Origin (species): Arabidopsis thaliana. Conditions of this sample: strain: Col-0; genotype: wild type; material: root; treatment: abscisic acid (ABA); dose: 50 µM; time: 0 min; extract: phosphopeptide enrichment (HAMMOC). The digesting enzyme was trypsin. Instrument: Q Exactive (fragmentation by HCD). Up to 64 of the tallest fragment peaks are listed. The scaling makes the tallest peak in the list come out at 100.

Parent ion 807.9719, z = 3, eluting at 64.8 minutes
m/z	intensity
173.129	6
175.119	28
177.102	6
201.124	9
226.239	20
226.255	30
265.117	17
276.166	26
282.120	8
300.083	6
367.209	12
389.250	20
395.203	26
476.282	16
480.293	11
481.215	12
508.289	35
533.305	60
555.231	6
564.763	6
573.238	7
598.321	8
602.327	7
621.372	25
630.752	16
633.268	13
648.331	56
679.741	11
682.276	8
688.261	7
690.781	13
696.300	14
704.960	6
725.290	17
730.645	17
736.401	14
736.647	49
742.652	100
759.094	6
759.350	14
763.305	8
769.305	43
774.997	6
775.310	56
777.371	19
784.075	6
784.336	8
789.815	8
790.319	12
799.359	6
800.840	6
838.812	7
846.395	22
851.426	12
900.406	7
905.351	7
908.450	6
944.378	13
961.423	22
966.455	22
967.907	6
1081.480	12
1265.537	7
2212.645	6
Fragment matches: 175.119 = y1; 276.166 = y2; 389.250 = y3; 476.282 = y4; 533.305 = y5; 648.331 = y6; 777.371 = y7; 944.378 = y8; 201.124 = b2; 395.203 = b4; 508.289 = b5; 621.372 = b6; 736.401 = b7; 851.426 = b8; 966.455 = b9; 1081.480 = b10; 846.395 = y8-H3PO4; 961.423 = y9-H3PO4; 481.215 = y9-H3PO4++; 679.741 = y12-H3PO4++; 1265.537 = b12-H3PO4; 633.268 = b12-H3PO4++; 690.781 = b13-H3PO4++; 173.129 = a2; 367.209 = a4; 480.293 = a5; 775.310 = precursor-H3PO4+++; 282.120 = int SGH
Putative peptide: ISGHIIDDDDS[+79.9663]DDS[+79.9663]EDGSLTR, confident, 99%
Elemental formula: C89H142N26O49P2; Error: +1.8 ppm; Share of listed intensity explained: 53%; Bond coverage: 16 of 20; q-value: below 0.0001; Observed mass: 2420.894 Da